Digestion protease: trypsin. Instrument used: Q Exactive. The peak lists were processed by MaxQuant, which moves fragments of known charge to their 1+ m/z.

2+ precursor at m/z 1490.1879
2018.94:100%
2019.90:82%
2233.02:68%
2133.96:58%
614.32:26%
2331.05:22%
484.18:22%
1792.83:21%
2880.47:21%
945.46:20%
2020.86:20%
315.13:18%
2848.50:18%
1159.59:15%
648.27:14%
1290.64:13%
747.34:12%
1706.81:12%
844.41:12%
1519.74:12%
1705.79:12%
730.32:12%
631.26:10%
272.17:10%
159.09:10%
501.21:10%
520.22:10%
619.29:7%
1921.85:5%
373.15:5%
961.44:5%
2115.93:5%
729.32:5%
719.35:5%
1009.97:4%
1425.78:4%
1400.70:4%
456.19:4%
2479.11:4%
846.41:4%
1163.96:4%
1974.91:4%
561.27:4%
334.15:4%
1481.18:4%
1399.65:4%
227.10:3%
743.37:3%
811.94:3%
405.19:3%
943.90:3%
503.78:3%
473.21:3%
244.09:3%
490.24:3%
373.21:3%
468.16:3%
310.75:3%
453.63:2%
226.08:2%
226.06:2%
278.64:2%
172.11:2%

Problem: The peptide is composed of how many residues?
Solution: 27 residues long.

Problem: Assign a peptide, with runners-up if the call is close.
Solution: QDAWFVVDPESGETQMTLTTEGPSTPR (secure, 99%)

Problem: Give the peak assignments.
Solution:
y19+	2018.94
y21+	2233.02
y20+	2133.96
y6+	614.32
b4-NH3+	484.18
y17+	1792.83
y9+	945.46
b3+	315.13
y11+	1159.59
b5+	648.27
y12+	1290.64
b6+	747.34
y8+	844.41
y14+	1519.74
y16+	1705.79
b6-NH3+	730.32
b5-NH3+	631.26
y2+	272.17
Imm-W	159.09
b4+	501.21
b17+	1921.85
int DAW	373.15
b8+	961.44
y20-H2O+	2115.93
a6+	719.35
y19++	1009.97
y13-H2O+	1400.70
b7+	846.41
int WF	334.15
p-H2O++	1481.18
int PE	227.10
y7+	743.37
int AWF	405.19
a4+	473.21
b2+	244.09
y3+	373.21
b2-H2O+	226.08

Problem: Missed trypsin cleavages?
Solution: None were missed.